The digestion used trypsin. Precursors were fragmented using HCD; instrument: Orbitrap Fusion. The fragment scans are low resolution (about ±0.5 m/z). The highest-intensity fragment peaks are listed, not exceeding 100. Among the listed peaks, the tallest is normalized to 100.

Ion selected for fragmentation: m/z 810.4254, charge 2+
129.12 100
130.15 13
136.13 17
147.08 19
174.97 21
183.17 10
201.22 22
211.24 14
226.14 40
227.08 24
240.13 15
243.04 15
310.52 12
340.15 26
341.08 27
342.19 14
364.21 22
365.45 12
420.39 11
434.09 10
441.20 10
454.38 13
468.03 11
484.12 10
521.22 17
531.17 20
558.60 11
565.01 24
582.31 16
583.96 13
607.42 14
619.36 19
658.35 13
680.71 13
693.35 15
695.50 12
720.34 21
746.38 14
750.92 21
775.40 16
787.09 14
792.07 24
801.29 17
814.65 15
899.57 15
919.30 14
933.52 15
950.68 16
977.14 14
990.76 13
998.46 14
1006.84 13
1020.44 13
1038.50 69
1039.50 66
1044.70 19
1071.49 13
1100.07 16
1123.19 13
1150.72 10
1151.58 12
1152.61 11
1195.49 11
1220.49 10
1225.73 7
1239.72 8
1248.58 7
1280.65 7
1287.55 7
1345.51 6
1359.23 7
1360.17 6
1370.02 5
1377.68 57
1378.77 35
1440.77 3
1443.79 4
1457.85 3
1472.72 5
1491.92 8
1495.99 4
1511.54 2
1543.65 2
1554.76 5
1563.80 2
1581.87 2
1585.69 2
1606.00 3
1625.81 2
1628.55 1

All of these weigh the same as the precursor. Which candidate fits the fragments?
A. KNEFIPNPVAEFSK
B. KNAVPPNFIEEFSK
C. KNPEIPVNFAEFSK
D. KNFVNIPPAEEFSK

The answer is KNPEIPVNFAEFSK, option C. The counts of b and y ions that match are 9 for A, 8 for B, 12 for C and 6 for D.

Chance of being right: 98%
Peak annotations: 129.12 y1-H2O; 1038.50 y9; 1377.68 y12; 226.14 b2-NH3; 1378.77 y12 13C; 340.15 b3; 364.21 y3-NH3; 147.08 y1; 801.29 prec-H2O++; 582.31 b5; 243.04 b2; 746.38 y13++; 1020.44 y9-H2O; 1151.58 y10; 441.20 a4; 1491.92 y13; 1239.72 b11; 1280.65 y11